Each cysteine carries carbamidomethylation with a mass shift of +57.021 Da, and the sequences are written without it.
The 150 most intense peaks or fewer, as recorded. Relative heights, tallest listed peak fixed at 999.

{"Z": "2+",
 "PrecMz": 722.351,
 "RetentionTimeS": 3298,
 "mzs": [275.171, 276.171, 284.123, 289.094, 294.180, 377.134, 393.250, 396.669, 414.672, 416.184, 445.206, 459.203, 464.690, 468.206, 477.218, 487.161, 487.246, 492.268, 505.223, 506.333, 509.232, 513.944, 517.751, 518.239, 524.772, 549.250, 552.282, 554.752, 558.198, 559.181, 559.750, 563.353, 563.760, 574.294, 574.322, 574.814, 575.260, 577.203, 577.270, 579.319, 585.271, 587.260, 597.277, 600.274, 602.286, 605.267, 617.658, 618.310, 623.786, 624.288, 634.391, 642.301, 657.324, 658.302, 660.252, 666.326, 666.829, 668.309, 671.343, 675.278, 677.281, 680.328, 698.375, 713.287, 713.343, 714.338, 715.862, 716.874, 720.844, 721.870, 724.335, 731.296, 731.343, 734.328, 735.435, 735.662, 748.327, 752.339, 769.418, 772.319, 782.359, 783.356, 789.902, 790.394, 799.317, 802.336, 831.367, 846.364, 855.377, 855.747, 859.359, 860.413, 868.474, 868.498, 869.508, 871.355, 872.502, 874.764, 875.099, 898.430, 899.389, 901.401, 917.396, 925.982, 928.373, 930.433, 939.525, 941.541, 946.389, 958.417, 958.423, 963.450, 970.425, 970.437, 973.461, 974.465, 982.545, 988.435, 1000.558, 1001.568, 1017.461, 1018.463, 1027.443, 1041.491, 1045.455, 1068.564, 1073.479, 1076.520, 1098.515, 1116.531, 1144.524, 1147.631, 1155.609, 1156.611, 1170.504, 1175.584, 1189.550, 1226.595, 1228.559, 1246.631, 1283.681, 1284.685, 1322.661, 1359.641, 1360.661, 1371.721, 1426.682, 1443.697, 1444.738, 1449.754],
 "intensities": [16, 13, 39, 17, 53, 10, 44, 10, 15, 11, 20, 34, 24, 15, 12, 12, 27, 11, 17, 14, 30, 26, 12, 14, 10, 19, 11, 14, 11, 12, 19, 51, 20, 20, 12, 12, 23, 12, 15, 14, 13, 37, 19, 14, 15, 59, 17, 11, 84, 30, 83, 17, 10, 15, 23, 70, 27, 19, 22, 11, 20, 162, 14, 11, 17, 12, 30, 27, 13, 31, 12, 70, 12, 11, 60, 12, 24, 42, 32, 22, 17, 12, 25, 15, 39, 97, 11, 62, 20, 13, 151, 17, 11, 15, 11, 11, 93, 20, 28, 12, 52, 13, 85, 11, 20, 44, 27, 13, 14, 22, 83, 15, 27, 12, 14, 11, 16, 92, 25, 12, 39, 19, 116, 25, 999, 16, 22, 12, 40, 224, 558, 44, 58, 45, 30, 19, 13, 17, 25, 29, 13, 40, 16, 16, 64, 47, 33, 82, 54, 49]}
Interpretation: CQSEAVAFYLQK, 70%
Peak assignments: 275.171 = y2, 698.375 = y5, 769.418 = y6, 868.498 = y7, 939.525 = y8, 1068.564 = y9, 1155.609 = y10, 1283.681 = y11, 289.094 = b2, 675.278 = b6, 487.161 = b4-18, 558.198 = b5-18, 559.181 = b5-17, 713.343 = precursor-18^2+, 869.508 = y7 13C, 1156.611 = y10 13C

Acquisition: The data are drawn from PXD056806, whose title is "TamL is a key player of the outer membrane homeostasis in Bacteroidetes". The biological source of the sample is Flavobacterium johnsoniae. Conditions of this sample: medium: CYE medium. Proteolysis: trypsin. The data come from timsTOF Pro.